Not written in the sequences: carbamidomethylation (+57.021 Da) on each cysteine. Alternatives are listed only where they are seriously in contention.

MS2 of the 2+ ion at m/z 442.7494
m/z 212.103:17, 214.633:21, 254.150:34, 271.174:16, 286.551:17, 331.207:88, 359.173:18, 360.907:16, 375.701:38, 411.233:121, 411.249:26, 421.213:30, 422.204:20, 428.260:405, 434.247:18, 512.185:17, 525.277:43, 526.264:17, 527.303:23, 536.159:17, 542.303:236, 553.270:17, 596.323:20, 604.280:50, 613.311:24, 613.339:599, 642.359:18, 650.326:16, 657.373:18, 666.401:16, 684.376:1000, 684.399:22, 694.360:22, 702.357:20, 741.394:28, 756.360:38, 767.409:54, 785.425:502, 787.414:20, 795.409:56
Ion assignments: {"331.207": "y_3", "428.260": "y_4", "214.633": "y_4(2+)", "542.303": "y_5", "613.339": "y_6", "684.376": "y_7", "785.425": "y_8", "411.233": "y_4-17", "525.277": "y_5-17", "767.409": "y_8-18", "254.150": "b_3-18", "212.103": "NP internal"}
Match: VTAANPGVR (0.99)
PTMs: none; Calculated monoisotopic mass: 883.4876 Da; Precursor error: -3.7 ppm; Explained intensity: 83%; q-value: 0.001; From protein: Conserved hypothetical membrane protein (CCNA_03742, A0A0H3CCC7); Location: 72-80; Protein's organism: Caulobacter vibrioides; Measured neutral mass: 883.484 Da; Specificity: one end was not made by the enzyme; Order not shown by the fragments: G7-R9

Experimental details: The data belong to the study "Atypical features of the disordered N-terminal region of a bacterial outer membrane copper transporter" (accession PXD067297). Sample: Caulobacter vibrioides NA1000. Cleaved with trypsin. The measurements were made on timsTOF Pro.